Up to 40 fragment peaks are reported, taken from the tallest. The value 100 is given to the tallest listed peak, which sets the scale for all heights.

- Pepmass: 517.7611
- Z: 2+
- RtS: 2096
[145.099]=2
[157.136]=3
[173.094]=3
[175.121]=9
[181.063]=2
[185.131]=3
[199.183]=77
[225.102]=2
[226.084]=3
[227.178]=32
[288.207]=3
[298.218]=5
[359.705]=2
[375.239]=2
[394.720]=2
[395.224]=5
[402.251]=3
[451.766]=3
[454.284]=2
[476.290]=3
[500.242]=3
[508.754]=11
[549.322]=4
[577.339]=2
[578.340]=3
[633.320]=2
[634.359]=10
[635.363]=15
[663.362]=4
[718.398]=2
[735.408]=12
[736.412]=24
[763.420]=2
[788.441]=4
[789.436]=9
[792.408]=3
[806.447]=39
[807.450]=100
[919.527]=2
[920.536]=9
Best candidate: QNENFNLR, 0.90
Modifications: none | Error: +13.1 ppm | Matched intensity: 10% | Bonds covered: 6 of 7 | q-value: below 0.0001 | Precursor neutral mass: 1033.508 Da | Order not fixed by the main ion series: Q1-N2
Peak labels:
- 175.121: y1
- 225.102: b2-18
- 226.084: b2-17
- 288.207: y2
- 402.251: y3
- 508.754: parent-18^2
- 549.322: y4
- 663.362: y5
- 792.408: y6
Apparently also in the isolation window: IIATGTTSIR, charge 2, m/z 516.81; its peaks: b2 227.178, b3 298.218, y3 375.239, y4 476.290, y5 577.339, y6 634.359, y7 735.408, y8 806.447, y9 919.527

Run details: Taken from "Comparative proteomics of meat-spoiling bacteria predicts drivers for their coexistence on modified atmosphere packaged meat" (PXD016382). Recorded for this sample: material: bacterial cells; medium: meat simulation medium; time: exponential growth phase. The proteins had been digested by trypsin. Tandem mass spectra were obtained on Q Exactive HF-X by means of HCD fragmentation.